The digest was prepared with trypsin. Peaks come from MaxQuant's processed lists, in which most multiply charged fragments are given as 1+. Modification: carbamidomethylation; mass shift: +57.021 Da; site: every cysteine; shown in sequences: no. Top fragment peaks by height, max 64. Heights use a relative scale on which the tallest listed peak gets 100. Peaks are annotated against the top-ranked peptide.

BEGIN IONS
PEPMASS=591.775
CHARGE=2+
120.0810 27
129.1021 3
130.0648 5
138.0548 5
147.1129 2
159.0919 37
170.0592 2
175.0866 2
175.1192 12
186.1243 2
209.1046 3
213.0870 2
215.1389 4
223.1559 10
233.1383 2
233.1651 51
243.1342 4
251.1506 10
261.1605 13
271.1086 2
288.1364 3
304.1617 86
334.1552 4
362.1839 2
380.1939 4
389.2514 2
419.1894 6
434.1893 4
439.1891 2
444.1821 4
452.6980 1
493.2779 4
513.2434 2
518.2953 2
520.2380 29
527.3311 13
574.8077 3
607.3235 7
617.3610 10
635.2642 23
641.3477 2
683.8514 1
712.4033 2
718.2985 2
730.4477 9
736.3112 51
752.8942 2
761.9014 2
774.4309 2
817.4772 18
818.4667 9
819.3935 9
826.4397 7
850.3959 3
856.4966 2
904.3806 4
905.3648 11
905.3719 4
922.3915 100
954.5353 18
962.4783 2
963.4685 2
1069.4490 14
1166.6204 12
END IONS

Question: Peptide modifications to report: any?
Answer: Yes, this peptide has deamidation on N7.

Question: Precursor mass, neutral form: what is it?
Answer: In daltons, 1181.535, from (m/z − 1.00728) × 2.

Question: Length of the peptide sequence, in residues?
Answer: It has 9 residues.

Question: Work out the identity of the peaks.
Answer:
120.0810  immonium F
159.0919  immonium W
175.1192  y1+
233.1651  a2+
261.1605  b2+
288.1364  internal WT
304.1617  y2+
334.1552  internal FW
419.1894  y3+
452.6980  y7-H2O++
520.2380  y4+
635.2642  y5+
718.2985  y6-H2O+
736.3112  y6+
904.3806  y7-H2O+
905.3648  y7-NH3+
922.3915  y7+

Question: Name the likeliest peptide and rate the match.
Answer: LFWTDTN[Deamidated]ER
Assignment confidence: 0.99

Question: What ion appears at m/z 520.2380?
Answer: What appears at m/z 520.2380 is y4+, namely the last 4 residues (TNER), charge 1+.

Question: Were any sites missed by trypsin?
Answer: Missed cleavages: none.

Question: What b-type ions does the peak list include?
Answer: b2.